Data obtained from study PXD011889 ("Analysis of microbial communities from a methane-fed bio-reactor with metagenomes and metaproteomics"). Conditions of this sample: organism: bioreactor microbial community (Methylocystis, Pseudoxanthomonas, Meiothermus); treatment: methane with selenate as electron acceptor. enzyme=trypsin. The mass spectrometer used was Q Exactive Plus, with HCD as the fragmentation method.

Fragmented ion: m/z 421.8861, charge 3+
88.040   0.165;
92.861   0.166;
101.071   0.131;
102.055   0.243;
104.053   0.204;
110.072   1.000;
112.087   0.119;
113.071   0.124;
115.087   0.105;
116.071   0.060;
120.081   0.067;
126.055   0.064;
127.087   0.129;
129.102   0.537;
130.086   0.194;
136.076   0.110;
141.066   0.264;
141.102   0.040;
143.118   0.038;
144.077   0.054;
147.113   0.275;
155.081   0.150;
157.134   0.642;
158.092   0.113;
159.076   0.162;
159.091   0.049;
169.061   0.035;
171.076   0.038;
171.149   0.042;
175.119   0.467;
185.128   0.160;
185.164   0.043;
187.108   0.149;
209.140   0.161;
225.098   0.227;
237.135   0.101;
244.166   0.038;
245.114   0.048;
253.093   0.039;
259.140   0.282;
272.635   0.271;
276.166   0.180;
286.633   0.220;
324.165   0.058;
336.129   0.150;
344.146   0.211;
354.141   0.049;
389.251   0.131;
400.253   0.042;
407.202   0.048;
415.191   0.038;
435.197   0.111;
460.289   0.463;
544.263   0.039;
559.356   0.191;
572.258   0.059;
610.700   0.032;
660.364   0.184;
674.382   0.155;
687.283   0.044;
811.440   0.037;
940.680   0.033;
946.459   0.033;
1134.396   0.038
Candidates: {"ESHVHDVAITR": 0.99}
Modifications: none; Formula: C53H86N18O18; Calculated mass: 1262.6367 Da; Mass error: -0.2 ppm; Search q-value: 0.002; Stretches of unproven order: E1-H3
Marked peaks: imm D = 88.04 | a1 = 102.06 | imm H = 110.07 | imm R-NH3 = 112.09 | internal AI-CO = 157.13 | y1-NH3 = 158.09 | y1 = 175.12 | internal AI = 185.13 | internal HV-CO = 209.14 | internal SH = 225.10 | internal HV = 237.14 | internal HD = 253.09 | y2-NH3 = 259.14 | y2 = 276.17 | b5-H2O++ = 286.63 | internal SHV = 324.17 | b3-H2O = 336.13 | b6-H2O++ = 344.15 | b3 = 354.14 | y3 = 389.25 | b4-H2O = 435.20 | y4 = 460.29 | y5 = 559.36 | b5-H2O = 572.26 | y6 = 674.38 | b6-H2O = 687.28 | y7 = 811.44